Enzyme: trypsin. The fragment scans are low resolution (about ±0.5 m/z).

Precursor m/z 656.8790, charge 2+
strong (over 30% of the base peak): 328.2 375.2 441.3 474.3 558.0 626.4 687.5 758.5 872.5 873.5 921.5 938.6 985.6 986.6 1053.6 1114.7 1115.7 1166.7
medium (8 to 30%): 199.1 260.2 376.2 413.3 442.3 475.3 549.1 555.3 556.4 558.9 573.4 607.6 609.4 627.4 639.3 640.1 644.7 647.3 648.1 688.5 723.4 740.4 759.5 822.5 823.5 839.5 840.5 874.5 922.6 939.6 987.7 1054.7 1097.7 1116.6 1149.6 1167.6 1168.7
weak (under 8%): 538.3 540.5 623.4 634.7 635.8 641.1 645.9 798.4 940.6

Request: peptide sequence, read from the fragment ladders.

In neutral form, the 2+ precursor at m/z 656.8790 has a mass of 1311.743 Da.

Take water plus a proton (19.018) as the start and read the y series from the C-terminus:
y2 260.2: +241.2 = a mass that would fit K/Q + L/I
y3 375.2: +115.0 = D
y4 474.3: +99.1 = V
y5 573.4: +99.1 = V
y6 687.5: +114.1 = N
y7 758.5: +71.0 = A
y8 872.5: +114.0 = N
y9 985.6: +113.1 = L/I
y10 1114.7: +129.1 = E
MH+ - last y ion: 198.1 = a mass that would fit P + T, or V + V

The b series is read from the N-terminus and starts from a proton (1.007):
b2 199.1: +198.1 = a mass that would fit P + T, or V + V
b3 328.2: +129.1 = E
b4 441.3: +113.1 = L/I
b5 555.3: +114.0 = N
b6 626.4: +71.1 = A
b7 740.4: +114.0 = N
b8 839.5: +99.1 = V
b9 938.6: +99.1 = V
b10 1053.6: +115.0 = D
b11 1166.7: +113.1 = L/I
Delta mass, final b ion to full peptide (MH+ minus water): 128.0 = K/Q

Result: (198.1 Da)ELNANVVDL(K/Q), incomplete where a mass is shown. L is written for L/I.

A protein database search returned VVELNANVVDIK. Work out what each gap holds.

- VV: calculated 198.137, observed 198.1
Whole peptide: calculated 1311.740 Da, measured 1311.743.

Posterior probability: 99%
Explained peaks:
* 260.2 = y2
* 375.2 = y3
* 474.3 = y4
* 573.4 = y5
* 687.5 = y6
* 758.5 = y7
* 872.5 = y8
* 985.6 = y9
* 1114.7 = y10
* 558.0 = y10^2+
* 607.6 = y11^2+
* 199.1 = b2
* 328.2 = b3
* 441.3 = b4
* 555.3 = b5
* 626.4 = b6
* 740.4 = b7
* 839.5 = b8
* 938.6 = b9
* 1053.6 = b10
* 1166.7 = b11
* 1097.7 = y10-NH3
* 538.3 = b5-NH3
* 609.4 = b6-NH3
* 723.4 = b7-NH3
* 822.5 = b8-NH3
* 1149.6 = b11-NH3
* 413.3 = a4
* 376.2 = y3 isotope
* 442.3 = b4 isotope
* 475.3 = y4 isotope
* 627.4 = b6 isotope
* 688.5 = y6 isotope
* 759.5 = y7 isotope
* 823.5 = b8-NH3 isotope
* 840.5 = b8 isotope
* 873.5 = y8 isotope
* 939.6 = b9 isotope
* 986.6 = y9 isotope
* 1054.7 = b10 isotope
* 1115.7 = y10 isotope
* 1167.6 = b11 isotope